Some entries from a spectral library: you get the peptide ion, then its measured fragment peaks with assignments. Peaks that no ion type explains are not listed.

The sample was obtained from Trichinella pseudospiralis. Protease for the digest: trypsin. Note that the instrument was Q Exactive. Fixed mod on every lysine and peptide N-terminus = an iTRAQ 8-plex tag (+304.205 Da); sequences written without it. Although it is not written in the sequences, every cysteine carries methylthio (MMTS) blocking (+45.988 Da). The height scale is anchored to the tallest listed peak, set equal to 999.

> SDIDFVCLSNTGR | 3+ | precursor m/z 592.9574
[895.410,110][y8] [882.447,312][b5]
[854.449,93][a5] [796.341,564][y7]
[735.378,999][b4] [647.343,207][y6]
[620.354,121][b3] [534.262,451][y5]
[507.268,510][b2] [447.230,113][y4]
[392.243,72][b1] [316.162,86][y3-NH3]
[202.082,72][SN internal] [175.118,339][y1]
[158.093,123][y1-NH3]
Confidence: confident, 99%

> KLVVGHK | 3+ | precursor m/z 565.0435
[956.616,97][y6] [949.647,128][b3]
[744.457,100][y4] [737.497,116][b1]
[645.396,313][y3] [588.375,109][y2]
[553.386,90][b5++] [524.868,127][b4++]
[475.329,614][b3++] [451.314,547][y1]
[425.799,999][b2++] [372.735,97][y4++]
[369.255,653][b1++] [305.210,275][whole tag]
[294.691,111][y2++] [110.072,264][immonium H]
Confidence: confident, 99%

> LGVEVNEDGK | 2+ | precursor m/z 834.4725
[1250.644,414][y9] [1160.611,280][b8]
[1094.546,113][y7] [916.536,120][b6]
[866.449,172][y5] [802.490,283][b5]
[703.426,619][b4] [623.358,139][y3]
[574.381,515][b3] [546.386,126][a3]
[508.332,905][y2] [475.315,656][b2]
[451.311,152][y1] [418.292,999][b1]
[390.298,327][a1] [305.209,668][whole tag]
Confidence: confident, 99%

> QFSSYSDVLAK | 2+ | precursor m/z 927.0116
[1420.745,77][y10] [1402.707,93][b10]
[1331.660,212][b9] [1273.680,65][y9]
[1218.575,177][b8] [1119.513,516][b7]
[936.554,59][y6] [734.501,166][y4]
[667.359,227][b3] [635.429,83][y3]
[580.328,257][b2] [552.337,169][a2]
[522.348,373][y2] [451.310,644][y1]
[433.263,999][b1] [405.266,77][a1]
[136.075,191][immonium Y]
Confidence: confident, 99%

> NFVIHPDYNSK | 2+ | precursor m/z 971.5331
[1164.584,248][y7] [1027.525,552][y6]
[915.523,332][b5] [887.537,234][a5]
[815.448,308][y4] [778.473,625][b4]
[665.385,999][b3] [566.319,695][b2]
[538.319,299][a2] [451.313,341][y1]
[419.249,709][b1] [110.071,233][immonium H]
Confidence: confident, 99%

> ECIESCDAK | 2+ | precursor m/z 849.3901
[912.405,153][b5] [825.371,344][b4]
[696.330,221][b3] [668.338,154][a3]
[637.377,168][y3] [583.245,380][b2]
[522.350,999][y2] [451.313,505][y1]
[434.249,891][b1] [305.208,441][whole tag]
Confidence: confident, 99%